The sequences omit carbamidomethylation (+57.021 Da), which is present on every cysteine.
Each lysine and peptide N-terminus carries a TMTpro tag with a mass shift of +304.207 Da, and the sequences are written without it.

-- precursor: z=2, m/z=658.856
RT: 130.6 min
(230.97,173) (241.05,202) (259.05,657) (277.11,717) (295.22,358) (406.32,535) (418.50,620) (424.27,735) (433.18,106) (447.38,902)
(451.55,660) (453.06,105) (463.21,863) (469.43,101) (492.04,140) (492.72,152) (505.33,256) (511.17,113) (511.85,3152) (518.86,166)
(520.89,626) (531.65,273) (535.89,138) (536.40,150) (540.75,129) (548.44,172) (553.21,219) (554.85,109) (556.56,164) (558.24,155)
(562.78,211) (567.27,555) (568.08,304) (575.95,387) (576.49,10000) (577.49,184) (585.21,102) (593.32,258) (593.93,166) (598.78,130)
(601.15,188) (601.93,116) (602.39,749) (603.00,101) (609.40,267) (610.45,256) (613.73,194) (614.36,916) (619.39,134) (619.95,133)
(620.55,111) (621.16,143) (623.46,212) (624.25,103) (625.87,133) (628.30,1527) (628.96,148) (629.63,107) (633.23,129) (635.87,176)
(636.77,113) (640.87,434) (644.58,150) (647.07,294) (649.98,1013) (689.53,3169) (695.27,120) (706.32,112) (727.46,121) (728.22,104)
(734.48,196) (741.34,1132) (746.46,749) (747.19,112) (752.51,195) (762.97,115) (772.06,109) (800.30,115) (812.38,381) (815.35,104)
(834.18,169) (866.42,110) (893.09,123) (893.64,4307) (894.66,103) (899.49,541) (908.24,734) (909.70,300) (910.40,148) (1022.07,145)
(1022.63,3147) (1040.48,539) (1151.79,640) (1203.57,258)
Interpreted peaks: y2 295.22, y3 424.27, y5 628.30, y6 741.34, y7 812.38, y8 899.49, b1 418.50, b2 505.33, b3 576.49, b4 689.53, b5 746.46, b6 893.64, b7 1022.63, b8 1151.79, y2-H2O 277.11, y3-H2O 406.32, y4-H2O 553.21, prec-H2O^2+ 649.98, b3 isotope 577.49, b6 isotope 894.66
Best hit: LSAIGFEEF (secure, 99%)
Mods: only the fixed ones
Matched intensity: 59%
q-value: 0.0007
Source protein: Interphotoreceptor matrix proteoglycan 1 (Impg1, Q8R1W8)
Residues: 782-790
Species: Mus musculus
Cleavage: one end was not made by the enzyme

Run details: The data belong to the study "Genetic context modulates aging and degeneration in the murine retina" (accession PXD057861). Sample from Mus musculus. Half retinas extracted in methanol:acetonitrile:water, protein pellets resolubilized, reduced, alkylated, trypsin digested, C18 cleaned, TMTpro 16-plex labelled with pooled carrier; nanoLC 180 min on Orbitrap Eclipse with FAIMS, SPS MS3 real-time search, positive mode. Recorded for this sample: material: retina; mixed conditions: nine mouse strains at 4, 12 and 18 months, both sexes, plus pooled carrier channel. Proteolytic enzyme: trypsin. Acquisition: CID on Orbitrap Eclipse. Fragments were measured at unit resolution, so match them within 0.5 m/z.